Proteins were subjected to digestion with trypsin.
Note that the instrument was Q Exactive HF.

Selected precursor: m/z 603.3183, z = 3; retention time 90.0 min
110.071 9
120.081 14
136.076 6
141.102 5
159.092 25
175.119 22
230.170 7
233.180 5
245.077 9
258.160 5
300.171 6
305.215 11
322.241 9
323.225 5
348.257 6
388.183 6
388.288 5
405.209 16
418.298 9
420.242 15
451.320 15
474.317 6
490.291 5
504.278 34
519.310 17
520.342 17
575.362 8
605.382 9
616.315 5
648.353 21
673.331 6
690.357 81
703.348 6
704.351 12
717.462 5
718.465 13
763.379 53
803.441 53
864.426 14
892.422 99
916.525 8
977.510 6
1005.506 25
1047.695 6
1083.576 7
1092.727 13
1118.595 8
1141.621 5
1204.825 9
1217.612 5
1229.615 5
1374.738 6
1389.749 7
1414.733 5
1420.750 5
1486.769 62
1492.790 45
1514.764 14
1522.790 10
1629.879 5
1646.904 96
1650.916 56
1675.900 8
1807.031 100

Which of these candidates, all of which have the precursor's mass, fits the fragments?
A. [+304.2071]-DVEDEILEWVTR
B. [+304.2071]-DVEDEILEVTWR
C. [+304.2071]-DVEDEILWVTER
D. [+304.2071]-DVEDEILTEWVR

It's C: [+304.2071]-DVEDEILWVTER. Matched b and y ions per candidate: 11 for A, 11 for B, 13 for C and 11 for D.

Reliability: 0.99
Marked peaks: 159.092 = imm. W | 175.119 = y1 | 245.077 = int. ED | 300.171 = int. LW | 305.215 = cleaved tag | 388.183 = y3-NH3 | 405.209 = y3 | 420.242 = b1 | 504.278 = y4 | 519.310 = b2 | 648.353 = b3 | 673.331 = y5-NH3 | 690.357 = y5 | 763.379 = b4 | 803.441 = y6 | 864.426 = a5 | 892.422 = b5 | 916.525 = y7 | 977.510 = a6 | 1005.506 = b6 | 1118.595 = b7 | 1486.769 = b10-H2O